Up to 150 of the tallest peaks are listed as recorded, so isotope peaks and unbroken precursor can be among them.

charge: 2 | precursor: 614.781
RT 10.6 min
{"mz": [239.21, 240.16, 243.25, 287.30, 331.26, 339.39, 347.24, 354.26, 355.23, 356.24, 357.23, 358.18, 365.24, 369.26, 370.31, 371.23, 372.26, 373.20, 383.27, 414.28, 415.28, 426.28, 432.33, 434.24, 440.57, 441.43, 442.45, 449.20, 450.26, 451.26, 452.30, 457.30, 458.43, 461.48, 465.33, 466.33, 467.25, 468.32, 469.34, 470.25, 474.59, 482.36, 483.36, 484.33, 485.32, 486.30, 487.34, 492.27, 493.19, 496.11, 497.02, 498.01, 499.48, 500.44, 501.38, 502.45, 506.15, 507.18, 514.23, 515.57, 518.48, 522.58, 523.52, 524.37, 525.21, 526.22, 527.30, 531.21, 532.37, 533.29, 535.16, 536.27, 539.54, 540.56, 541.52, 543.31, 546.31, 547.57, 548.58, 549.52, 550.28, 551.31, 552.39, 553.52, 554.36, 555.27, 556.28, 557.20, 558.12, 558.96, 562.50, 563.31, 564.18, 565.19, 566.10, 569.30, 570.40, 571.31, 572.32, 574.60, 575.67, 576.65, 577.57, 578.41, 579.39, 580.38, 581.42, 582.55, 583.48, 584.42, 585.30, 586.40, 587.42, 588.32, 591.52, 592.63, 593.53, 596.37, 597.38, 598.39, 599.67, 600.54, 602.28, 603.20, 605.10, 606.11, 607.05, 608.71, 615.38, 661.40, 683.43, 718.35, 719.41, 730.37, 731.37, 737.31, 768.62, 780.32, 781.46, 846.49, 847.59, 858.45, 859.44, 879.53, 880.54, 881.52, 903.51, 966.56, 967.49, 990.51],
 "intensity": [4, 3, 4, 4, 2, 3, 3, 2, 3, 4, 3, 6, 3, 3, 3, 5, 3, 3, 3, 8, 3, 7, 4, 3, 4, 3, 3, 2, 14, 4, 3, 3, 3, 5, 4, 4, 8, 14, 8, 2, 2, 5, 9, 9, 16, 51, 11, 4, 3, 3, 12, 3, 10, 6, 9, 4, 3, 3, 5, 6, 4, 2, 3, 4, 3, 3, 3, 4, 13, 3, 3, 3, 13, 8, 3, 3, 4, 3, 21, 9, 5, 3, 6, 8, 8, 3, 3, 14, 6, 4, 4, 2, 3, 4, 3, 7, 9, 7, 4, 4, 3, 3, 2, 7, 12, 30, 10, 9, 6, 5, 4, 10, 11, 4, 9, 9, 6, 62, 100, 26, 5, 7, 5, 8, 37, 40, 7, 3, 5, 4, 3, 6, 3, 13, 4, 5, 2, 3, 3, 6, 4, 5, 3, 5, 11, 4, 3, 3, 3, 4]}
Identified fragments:
m/z 596.37: b6
m/z 606.11: precursor-H2O^2
m/z 730.37: y7
m/z 579.39: b6-NH3
m/z 499.48: b5
m/z 586.40: y11^2
m/z 846.49: b8
m/z 858.45: y8
m/z 482.36: b5-NH3
m/z 371.23: b4
m/z 731.37: y7 iso1
m/z 239.21: y2
m/z 243.25: b3
m/z 990.51: b10
m/z 546.31: y5
m/z 383.27: y4
m/z 859.44: y8 iso1
m/z 683.43: b7
m/z 903.51: b9
m/z 354.26: b4-NH3
Candidate: GGQQKPSYGSGY
How sure: confident
Molecular formula: C53H77N15O19; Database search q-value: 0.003; Organism: Homo sapiens; Precursor neutral mass: 1227.547 Da; Specificity: one end was not made by the enzyme

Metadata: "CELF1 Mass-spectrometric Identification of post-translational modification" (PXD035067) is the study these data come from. The biological source of the sample is Homo sapiens. Conditions of this sample: strain: MCF-10A; material: cells, GFP-CELF1 immunoprecipitate gel band; genotype: overexpression of GFP-tagged wild-type CELF1; extract: chymotrypsin digest. Digestion: chymotrypsin. Peptides were fragmented with CID and the spectra were recorded on Orbitrap Fusion Lumos. Low-resolution MS/MS; allow 0.5 m/z on fragment masses.